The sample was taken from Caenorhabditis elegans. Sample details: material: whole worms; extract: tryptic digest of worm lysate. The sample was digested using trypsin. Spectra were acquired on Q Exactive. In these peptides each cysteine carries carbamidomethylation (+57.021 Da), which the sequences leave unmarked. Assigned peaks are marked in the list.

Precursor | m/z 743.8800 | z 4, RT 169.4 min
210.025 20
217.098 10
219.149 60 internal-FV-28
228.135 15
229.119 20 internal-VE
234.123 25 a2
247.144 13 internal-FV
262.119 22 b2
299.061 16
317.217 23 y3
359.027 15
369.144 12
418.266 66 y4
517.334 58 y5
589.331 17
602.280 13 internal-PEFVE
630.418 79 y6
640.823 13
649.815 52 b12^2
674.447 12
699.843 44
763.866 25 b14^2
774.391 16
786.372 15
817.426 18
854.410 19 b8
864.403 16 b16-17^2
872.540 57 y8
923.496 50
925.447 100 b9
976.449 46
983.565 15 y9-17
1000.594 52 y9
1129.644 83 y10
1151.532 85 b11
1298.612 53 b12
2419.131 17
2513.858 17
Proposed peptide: NFAAIHAEAPEFVEMSVEQEILVTGIK
Assignment confidence: secure
Could also be: nothing close
Modifications: none; Chemical formula: C134H210N32O42S; Calculated mass: 2971.5001 Da; Precursor mass error: -3.1 ppm; Share of listed intensity explained: 73%; Organism: Caenorhabditis elegans; Order taken from the database: N1-F2, A3-E8, P10-E11, V13-E14, M15-V17, E20-I21, G25-K27